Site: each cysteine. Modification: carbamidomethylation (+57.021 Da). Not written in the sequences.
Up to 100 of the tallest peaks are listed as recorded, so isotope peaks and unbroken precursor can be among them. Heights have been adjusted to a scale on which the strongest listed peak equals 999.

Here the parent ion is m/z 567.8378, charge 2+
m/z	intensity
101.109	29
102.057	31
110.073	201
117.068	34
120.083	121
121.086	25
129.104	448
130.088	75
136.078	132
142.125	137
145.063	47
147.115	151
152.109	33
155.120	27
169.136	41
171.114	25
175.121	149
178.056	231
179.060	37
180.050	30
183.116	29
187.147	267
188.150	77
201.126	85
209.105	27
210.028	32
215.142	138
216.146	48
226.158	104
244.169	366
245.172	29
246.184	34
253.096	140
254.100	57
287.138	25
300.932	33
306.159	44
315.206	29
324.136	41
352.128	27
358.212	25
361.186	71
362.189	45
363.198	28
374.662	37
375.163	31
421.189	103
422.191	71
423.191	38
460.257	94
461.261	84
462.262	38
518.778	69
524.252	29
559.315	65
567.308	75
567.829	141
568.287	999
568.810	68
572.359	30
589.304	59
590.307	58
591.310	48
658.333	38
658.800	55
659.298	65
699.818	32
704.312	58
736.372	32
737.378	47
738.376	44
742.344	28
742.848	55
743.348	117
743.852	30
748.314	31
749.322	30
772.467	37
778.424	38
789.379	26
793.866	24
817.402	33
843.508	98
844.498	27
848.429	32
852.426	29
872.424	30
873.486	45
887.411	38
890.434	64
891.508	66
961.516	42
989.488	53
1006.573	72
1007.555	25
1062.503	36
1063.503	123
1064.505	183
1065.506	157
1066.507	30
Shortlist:
1. KYASLGASIPK (prob. 0.99)
Mods: none | Share of listed intensity explained: 21% | Protein match: ATP-dependent zinc metalloprotease FtsH (ftsH, A0A1D2KGM4) | Position in protein: 196-206 | Order not shown by the fragments: S4-S8
Assigned peaks:
y1-H2O+	129.104
y2+	244.169
y1+	147.115
imm. Y	136.078
y2-H2O+	226.158
y9+	843.508
y1-NH3+	130.088
y10+	1006.573
b9+	891.508
b9-H2O+	873.486
b8+	778.424
y8+	772.467
y2+ isotope	245.172
a1+	101.109

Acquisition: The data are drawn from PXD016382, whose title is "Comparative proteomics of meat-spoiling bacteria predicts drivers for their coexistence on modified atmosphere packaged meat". The sample: material: bacterial cells; medium: meat simulation medium; time: exponential growth phase. Enzyme: trypsin. Instrument: Q Exactive HF-X, HCD.